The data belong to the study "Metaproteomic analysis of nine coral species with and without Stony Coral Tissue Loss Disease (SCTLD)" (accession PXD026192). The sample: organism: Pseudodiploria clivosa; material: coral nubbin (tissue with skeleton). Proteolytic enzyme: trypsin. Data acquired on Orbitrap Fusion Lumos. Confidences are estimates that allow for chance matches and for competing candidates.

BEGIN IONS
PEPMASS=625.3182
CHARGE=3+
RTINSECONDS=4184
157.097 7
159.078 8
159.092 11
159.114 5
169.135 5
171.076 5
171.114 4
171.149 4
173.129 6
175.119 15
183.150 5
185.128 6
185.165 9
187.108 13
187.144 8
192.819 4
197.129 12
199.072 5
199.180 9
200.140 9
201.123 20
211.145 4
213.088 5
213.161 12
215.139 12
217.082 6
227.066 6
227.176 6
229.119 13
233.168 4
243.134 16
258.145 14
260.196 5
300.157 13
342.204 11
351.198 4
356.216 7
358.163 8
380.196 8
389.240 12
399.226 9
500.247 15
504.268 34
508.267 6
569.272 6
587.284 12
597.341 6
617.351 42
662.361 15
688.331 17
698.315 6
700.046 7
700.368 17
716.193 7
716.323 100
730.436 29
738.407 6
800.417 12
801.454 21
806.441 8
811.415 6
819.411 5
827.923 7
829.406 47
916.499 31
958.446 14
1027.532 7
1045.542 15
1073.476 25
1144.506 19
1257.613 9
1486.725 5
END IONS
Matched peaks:
389.24  y3 +LEK
504.27  y4 +D
617.35  y5 +I
730.44  y6 +L
916.50  y8 +DA
1045.54  y9 +E
500.25  b4
587.28  b5 +S
716.32  b6 +E
829.41  b7 +L
958.45  b8 +E
1073.48  b9 +D
1144.51  b10 +A
258.15  y2-H2O
1027.53  y9-H2O
569.27  b5-H2O
698.32  b6-H2O
688.33  a6
185.13  internal AL
199.07  internal SE-H2O
199.18  internal LI-CO
201.12  internal LN[Deamidated]-CO
215.14  internal EL-CO
217.08  internal SE
227.18  internal LI
229.12  internal LN[Deamidated]
243.13  internal EL
300.16  internal DAL
342.20  internal LID
358.16  internal LED
Candidate sequences:
- N[Deamidated]RLN[Deamidated]SELEDALIDLEK	confident
Elemental formula: C79H132N20O32
Calculated monoisotopic mass: 1872.9317 Da
Precursor error: +0.6 ppm
Explained intensity: 63%
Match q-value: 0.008
Order taken from the database: N1-N4, L14-K16